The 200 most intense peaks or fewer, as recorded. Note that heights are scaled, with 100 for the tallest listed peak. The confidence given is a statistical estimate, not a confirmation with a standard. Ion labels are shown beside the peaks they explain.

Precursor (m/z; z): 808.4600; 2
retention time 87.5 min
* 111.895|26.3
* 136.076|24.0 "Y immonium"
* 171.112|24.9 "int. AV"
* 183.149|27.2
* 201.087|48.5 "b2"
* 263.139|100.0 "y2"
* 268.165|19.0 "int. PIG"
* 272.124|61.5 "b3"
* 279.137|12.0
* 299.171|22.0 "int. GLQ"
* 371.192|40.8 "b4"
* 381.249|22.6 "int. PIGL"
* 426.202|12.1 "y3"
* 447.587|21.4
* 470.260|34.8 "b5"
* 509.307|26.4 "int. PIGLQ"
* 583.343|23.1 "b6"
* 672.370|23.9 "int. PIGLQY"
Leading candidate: AEAVVIVPIGLQYPF - 0.99
PTMs: none
Elemental formula: C79H122N16O20
Calculated mass: 1614.9021 Da
Mass error: +2.1 ppm
Bonds covered: 7 of 14
Cleavage: one end was not made by the enzyme

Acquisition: Species sampled: Synechococcus elongatus PCC 7942 = FACHB-805. Conditions of this sample: strain: PCC 7942; material: isolated thylakoid membranes; genotype: wild type; medium: BG11; treatment: growth light (40 µmol photons m-2 s-1); time: 14 days. Digestion enzyme: trypsin. The instrument in this experiment was Q Exactive.